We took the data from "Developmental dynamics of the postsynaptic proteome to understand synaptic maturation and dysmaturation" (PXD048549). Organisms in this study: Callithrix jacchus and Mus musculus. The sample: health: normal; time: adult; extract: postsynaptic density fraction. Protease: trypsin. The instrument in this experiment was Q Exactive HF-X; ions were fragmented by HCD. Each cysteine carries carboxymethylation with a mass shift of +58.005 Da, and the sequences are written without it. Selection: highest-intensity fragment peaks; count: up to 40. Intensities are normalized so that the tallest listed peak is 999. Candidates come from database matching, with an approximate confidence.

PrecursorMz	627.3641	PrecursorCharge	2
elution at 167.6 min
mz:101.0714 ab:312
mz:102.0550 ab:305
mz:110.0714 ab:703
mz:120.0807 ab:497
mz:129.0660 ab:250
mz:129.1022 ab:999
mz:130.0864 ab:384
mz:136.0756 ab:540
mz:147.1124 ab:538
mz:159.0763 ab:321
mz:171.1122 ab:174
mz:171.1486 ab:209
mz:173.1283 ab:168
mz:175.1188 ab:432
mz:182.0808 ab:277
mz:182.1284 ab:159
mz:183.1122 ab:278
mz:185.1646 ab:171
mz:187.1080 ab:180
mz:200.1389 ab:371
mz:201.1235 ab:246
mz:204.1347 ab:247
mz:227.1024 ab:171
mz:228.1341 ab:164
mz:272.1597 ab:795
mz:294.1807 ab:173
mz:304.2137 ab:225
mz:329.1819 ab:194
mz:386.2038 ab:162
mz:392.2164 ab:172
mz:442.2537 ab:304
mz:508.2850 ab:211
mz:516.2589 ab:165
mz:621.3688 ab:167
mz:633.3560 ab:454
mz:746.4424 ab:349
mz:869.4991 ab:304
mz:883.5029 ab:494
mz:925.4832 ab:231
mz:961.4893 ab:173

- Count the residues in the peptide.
  12 amino acid residues.

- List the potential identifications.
  SALVHILQSTGK 99%

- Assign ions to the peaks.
  y1 147.1124 | y2 204.1347 | y4 392.2164 | y6 633.3560 | y7 746.4424 | y8 883.5029 | y8++ 442.2537 | b2 159.0763 | b3 272.1597 | b5 508.2850 | b6 621.3688 | y1-H2O 129.1022 | y1-NH3 130.0864 | y2-NH3 187.1080 | int. LQS 329.1819 | imm Q 101.0714 | imm H 110.0714

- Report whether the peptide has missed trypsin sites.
  No, none.

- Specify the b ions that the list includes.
  b2, b3, b5 and b6.

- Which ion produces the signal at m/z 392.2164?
  You are looking at y4 at m/z 392.2164, which corresponds to the last 4 residues (STGK), charge 1+.